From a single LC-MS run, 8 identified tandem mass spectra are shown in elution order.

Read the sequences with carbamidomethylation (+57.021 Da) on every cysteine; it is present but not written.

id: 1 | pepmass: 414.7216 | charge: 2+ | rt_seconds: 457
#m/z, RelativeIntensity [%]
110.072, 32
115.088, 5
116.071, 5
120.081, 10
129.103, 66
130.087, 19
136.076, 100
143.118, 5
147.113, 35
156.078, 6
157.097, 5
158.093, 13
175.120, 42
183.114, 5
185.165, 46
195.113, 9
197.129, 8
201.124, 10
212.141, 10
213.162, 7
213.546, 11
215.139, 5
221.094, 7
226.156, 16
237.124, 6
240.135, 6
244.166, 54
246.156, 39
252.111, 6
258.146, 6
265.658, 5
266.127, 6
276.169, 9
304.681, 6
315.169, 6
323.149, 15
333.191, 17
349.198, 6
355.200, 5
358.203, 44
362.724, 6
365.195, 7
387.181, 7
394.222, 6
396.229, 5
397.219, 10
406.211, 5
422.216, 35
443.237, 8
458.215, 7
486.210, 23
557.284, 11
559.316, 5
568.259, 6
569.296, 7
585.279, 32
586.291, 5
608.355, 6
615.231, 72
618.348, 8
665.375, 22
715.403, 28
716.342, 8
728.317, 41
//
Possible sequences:
1) YGGHAVPK (prob. 99%)
Precursor error: -0.4 ppm
Share of listed intensity explained: 46%
Backbone bonds with an ion: 6 of 7
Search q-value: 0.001
Precursor neutral mass: 827.429 Da
Ions assigned: 136.076 -> imm Y | 129.103 -> y1-H2O | 244.166 -> y2 | 147.113 -> y1 | 110.072 -> imm H | 585.279 -> b6 | 486.210 -> b5 | 665.375 -> y7 | 130.087 -> y1-NH3 | 333.191 -> y7²⁺ | 226.156 -> y2-H2O | 323.149 -> int. GGHA | 557.284 -> a6 | 276.169 -> y5²⁺ | 365.195 -> int. GHAV | 458.215 -> a5 | 221.094 -> b2 | 304.681 -> y6²⁺ | 608.355 -> y6 | 266.127 -> int. GHA | 252.111 -> int. GGH | 406.211 -> precursor-NH3²⁺

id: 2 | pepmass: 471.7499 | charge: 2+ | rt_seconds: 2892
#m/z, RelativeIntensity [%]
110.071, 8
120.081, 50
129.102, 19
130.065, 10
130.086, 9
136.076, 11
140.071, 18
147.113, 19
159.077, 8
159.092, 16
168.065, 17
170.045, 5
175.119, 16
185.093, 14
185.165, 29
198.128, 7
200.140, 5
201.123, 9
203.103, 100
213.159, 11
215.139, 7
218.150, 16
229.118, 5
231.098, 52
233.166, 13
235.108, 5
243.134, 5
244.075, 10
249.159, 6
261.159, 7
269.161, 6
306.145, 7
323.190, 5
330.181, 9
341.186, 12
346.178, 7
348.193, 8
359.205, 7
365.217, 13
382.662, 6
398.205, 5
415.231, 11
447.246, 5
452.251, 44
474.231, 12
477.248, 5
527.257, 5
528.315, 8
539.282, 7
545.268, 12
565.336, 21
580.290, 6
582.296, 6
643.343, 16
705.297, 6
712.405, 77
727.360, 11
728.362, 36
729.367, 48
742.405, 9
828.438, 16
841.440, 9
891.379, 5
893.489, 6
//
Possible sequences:
1) TEFISFAK (prob. 99%)
Precursor error: -0.6 ppm
Share of listed intensity explained: 50%
Backbone bonds with an ion: 7 of 7
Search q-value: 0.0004
Precursor neutral mass: 941.485 Da
Ions assigned: 203.103 -> a2 | 712.405 -> y6 | 231.098 -> b2 | 120.081 -> imm F | 452.251 -> y4 | 565.336 -> y5 | 147.113 -> y1 | 129.102 -> y1-H2O | 218.150 -> y2 | 233.166 -> int. FI-CO | 365.217 -> y3 | 201.123 -> y2-NH3 | 130.086 -> y1-NH3 | 841.440 -> y7 | 348.193 -> y3-NH3 | 306.145 -> int. SFA | 261.159 -> int. FI | 200.140 -> y2-H2O | 235.108 -> int. SF

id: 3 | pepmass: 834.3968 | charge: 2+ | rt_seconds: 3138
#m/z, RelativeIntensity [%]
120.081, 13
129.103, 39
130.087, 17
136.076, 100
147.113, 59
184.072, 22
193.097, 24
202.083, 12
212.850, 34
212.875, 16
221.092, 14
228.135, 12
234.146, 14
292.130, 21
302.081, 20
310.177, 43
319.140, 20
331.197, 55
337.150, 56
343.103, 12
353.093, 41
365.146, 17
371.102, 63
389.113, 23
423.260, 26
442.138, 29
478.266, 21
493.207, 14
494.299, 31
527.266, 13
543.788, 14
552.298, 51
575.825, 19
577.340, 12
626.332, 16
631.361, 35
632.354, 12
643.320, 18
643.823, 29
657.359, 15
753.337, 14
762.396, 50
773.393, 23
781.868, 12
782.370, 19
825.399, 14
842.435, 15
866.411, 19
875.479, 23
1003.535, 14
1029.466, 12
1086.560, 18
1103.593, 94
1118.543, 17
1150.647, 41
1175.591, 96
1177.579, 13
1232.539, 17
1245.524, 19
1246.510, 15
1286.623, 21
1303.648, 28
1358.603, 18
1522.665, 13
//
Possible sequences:
1) GSGYQGDQIMHALYK (prob. 99%)
Precursor error: +1.0 ppm
Share of listed intensity explained: 50%
Backbone bonds with an ion: 11 of 14
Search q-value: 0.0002
Precursor neutral mass: 1666.779 Da
Ions assigned: 136.076 -> imm Y | 1175.591 -> y10 | 147.113 -> y1 | 337.150 -> a4 | 762.396 -> y6 | 310.177 -> y2 | 129.103 -> y1-H2O | 631.361 -> y5 | 494.299 -> y4 | 643.823 -> y11-NH3²⁺ | 1303.648 -> y11 | 423.260 -> y3 | 193.097 -> int. GY-CO | 875.479 -> y7 | 184.072 -> b3-H2O | 292.130 -> int. YQ | 1286.623 -> y11-NH3 | 1245.524 -> b12 | 643.320 -> y11-H2O²⁺ | 1358.603 -> b13 | 365.146 -> b4 | 130.087 -> y1-NH3 | 221.092 -> int. GY | 1003.535 -> y8 | 493.207 -> b5 | 825.399 -> precursor-H2O²⁺ | 202.083 -> b3

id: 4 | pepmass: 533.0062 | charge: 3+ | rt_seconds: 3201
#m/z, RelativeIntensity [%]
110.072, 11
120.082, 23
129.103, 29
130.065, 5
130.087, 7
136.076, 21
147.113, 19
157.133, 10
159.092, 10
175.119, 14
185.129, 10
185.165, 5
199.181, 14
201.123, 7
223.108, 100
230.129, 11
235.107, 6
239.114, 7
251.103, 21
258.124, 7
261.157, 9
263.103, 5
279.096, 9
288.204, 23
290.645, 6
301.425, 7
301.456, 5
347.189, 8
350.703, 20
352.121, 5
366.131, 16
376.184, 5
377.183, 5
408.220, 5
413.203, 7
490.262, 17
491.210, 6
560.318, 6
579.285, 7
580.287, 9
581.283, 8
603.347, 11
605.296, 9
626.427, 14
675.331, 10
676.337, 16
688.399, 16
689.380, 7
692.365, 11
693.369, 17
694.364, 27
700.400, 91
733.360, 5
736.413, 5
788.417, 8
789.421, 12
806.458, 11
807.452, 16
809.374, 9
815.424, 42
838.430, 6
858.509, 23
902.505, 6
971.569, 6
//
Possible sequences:
1) KIAITVIGIGNEIKK (prob. 90%)
Precursor error: -0.4 ppm
Share of listed intensity explained: 12%
Backbone bonds with an ion: 4 of 14
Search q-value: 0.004
Precursor neutral mass: 1595.997 Da
Ions assigned: 129.103 -> y1-H2O | 858.509 -> y8 | 147.113 -> y1 | 688.399 -> y6 | 626.427 -> b6 | 130.087 -> y1-NH3
Another precursor seems to contribute: RHPMGLIIALDDNK/3 at m/z 531.62, with 261.157 -> y2 | 376.184 -> y3 | 491.210 -> y4 | 579.285 -> b5 | 675.331 -> y6 | 692.365 -> b6 | 788.417 -> y7

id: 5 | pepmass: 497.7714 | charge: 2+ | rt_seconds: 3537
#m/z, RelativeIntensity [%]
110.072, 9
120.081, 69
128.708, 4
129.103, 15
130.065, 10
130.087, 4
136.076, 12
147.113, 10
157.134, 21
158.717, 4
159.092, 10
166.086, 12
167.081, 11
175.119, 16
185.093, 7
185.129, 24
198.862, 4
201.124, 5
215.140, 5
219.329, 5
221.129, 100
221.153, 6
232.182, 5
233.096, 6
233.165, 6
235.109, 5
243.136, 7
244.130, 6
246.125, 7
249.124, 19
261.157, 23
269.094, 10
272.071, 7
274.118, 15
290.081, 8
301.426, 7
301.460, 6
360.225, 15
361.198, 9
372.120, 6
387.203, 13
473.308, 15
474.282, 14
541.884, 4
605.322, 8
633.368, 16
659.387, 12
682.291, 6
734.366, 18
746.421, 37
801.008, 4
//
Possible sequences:
1) TFSWLVNK (prob. 99%)
Precursor error: -0.1 ppm
Share of listed intensity explained: 56%
Backbone bonds with an ion: 6 of 7
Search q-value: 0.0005
Precursor neutral mass: 993.528 Da
Ions assigned: 221.129 -> a2 | 120.081 -> imm F | 746.421 -> y6 | 261.157 -> y2 | 249.124 -> b2 | 360.225 -> y3 | 274.118 -> int. SW | 473.308 -> y4 | 129.103 -> y1-H2O | 387.203 -> int. SWL | 659.387 -> y5 | 147.113 -> y1 | 159.092 -> imm W | 246.125 -> int. SW-CO | 244.130 -> y2-NH3 | 235.109 -> int. FS | 130.087 -> y1-NH3

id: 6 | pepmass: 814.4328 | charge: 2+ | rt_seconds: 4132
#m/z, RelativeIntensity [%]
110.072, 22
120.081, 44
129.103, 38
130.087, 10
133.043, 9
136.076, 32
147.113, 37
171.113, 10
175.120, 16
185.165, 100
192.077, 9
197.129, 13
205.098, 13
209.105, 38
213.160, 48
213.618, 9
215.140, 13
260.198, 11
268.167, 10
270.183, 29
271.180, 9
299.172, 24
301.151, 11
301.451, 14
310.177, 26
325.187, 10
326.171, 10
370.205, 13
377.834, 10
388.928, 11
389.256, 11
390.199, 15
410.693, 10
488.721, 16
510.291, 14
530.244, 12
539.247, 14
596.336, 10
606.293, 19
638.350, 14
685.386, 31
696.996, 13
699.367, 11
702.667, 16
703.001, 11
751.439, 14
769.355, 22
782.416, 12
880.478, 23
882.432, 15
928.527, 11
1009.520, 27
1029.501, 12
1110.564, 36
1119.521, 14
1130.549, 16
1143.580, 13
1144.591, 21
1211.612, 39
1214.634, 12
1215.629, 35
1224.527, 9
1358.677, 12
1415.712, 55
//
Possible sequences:
1) VIGFTTEEIQTVYK (prob. 99%)
Precursor error: +0.3 ppm
Share of listed intensity explained: 49%
Backbone bonds with an ion: 11 of 13
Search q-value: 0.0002
Precursor neutral mass: 1626.851 Da
Ions assigned: 185.165 -> a2 | 1415.712 -> y12 | 213.160 -> b2 | 120.081 -> imm F | 1211.612 -> y10 | 129.103 -> y1-H2O | 147.113 -> y1 | 1110.564 -> y9 | 136.076 -> imm Y | 270.183 -> b3 | 1009.520 -> y8 | 310.177 -> y2 | 880.478 -> y7 | 510.291 -> y4 | 751.439 -> y6 | 638.350 -> y5 | 205.098 -> int. GF | 1358.677 -> y11 | 130.087 -> y1-NH3 | 171.113 -> int. IG

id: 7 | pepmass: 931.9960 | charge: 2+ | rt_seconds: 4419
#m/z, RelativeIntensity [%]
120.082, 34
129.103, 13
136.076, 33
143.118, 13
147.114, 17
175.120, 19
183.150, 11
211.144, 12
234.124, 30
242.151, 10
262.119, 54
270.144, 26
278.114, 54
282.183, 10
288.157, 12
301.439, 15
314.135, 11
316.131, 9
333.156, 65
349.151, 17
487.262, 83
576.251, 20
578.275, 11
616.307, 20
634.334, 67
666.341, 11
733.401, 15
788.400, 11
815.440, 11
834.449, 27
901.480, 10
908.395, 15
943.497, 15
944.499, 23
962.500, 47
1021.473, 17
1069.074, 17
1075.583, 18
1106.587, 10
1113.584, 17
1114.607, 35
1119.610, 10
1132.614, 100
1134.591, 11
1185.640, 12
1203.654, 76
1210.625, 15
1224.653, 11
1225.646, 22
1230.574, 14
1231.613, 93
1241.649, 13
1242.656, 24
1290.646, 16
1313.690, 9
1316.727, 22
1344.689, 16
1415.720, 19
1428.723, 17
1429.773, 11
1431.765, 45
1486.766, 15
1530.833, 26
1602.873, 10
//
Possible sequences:
1) NFAVDLAGLQTVFPSQR (prob. 99%)
Precursor error: +4.7 ppm
Share of listed intensity explained: 53%
Backbone bonds with an ion: 13 of 16
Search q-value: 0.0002
Precursor neutral mass: 1861.977 Da
Ions assigned: 1132.614 -> y10 | 487.262 -> y4 | 1203.654 -> y11 | 634.334 -> y5 | 333.156 -> b3 | 262.119 -> b2 | 962.500 -> y8 | 1431.765 -> y13 | 1114.607 -> y10-H2O | 120.082 -> imm F | 234.124 -> a2 | 834.449 -> y7 | 1530.833 -> y14 | 944.499 -> y8-H2O | 1316.727 -> y12 | 175.120 -> y1 | 1075.583 -> y9 | 733.401 -> y6 | 1185.640 -> y11-H2O | 788.400 -> b8 | 901.480 -> b9 | 242.151 -> int. LQ | 316.131 -> b3-NH3

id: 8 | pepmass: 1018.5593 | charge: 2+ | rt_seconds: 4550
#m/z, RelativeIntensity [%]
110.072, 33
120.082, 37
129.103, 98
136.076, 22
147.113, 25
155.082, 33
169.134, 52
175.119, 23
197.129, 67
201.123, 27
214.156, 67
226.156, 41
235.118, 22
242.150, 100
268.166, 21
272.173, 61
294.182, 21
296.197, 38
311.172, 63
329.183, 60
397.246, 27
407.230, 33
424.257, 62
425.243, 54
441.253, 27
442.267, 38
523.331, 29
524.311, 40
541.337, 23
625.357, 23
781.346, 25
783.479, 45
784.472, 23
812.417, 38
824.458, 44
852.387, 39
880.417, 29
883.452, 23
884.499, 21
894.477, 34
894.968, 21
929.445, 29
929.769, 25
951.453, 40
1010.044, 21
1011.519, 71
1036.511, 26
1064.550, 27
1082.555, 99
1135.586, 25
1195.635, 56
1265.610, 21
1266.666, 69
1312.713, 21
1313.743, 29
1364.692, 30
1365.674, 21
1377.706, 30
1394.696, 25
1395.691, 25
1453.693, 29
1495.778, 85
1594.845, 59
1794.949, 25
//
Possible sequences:
1) QLSIVTQAIAGAAHTLDDVI (prob. 99%)
Precursor error: +4.5 ppm
Share of listed intensity explained: 51%
Backbone bonds with an ion: 10 of 19
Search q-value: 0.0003
Precursor neutral mass: 2035.104 Da
Ions assigned: 242.150 -> b2 | 1082.555 -> y11 | 1495.778 -> y15 | 1011.519 -> y10 | 1266.666 -> y13 | 214.156 -> a2 | 311.172 -> b3-H2O | 424.257 -> b4-H2O | 329.183 -> b3 | 1594.845 -> y16 | 1195.635 -> y12 | 425.243 -> b4-NH3 | 824.458 -> b8-NH3 | 524.311 -> b5-NH3 | 442.267 -> b4 | 812.417 -> y7 | 894.477 -> b18-H2O²⁺ | 110.072 -> imm H | 1377.706 -> y14-NH3 | 201.123 -> int. LS | 1794.949 -> y18 | 541.337 -> b5 | 883.452 -> y8 | 625.357 -> b6-NH3 | 894.968 -> b18-NH3²⁺ | 1010.044 -> precursor-NH3²⁺

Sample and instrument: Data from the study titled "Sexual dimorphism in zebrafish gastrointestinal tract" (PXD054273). The sample was obtained from Danio rerio. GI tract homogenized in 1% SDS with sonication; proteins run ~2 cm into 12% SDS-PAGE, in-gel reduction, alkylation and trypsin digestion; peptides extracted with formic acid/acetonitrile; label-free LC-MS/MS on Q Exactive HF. Sample conditions: material: gastrointestinal tract. The proteins had been digested by trypsin. MS/MS on Q Exactive HF, fragmentation by HCD.